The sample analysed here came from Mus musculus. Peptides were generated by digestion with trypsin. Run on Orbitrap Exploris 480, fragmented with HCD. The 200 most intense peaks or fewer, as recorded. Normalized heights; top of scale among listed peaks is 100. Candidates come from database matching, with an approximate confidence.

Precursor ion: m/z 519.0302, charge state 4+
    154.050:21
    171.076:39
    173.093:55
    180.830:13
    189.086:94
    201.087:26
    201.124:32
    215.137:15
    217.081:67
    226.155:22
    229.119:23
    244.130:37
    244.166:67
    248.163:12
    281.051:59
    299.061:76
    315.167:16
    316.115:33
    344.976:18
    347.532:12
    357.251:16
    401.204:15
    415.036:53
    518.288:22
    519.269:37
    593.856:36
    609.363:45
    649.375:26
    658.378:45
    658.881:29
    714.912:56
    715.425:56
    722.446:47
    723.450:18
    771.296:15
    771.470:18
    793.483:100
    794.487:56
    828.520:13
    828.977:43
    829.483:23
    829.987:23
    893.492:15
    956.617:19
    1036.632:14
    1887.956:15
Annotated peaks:
244.166 y2 +PK
357.251 y3 +L
828.520 y7
956.617 y8 +K
593.856 y10++ +TE
658.378 y11++ +E
714.912 y12++ +L
771.470 y13++ +I
828.977 y14++ +D
893.492 y15++ +E
217.081 b2 +SE
226.155 y2-H2O
649.375 y11-H2O++
189.086 a2
316.115 internal AED
658.881 y11++ iso1
829.483 y14++ iso1
829.987 y14++ iso2
Potential peptides:
- SEAEDILETEKTKLELPK (prob. 99%)
Mods: none; Molecular formula: C90H153N21O34; Error: +1.4 ppm; Explained intensity: 40%; Bonds covered: 11 of 17; Precursor neutral mass: 2072.092 Da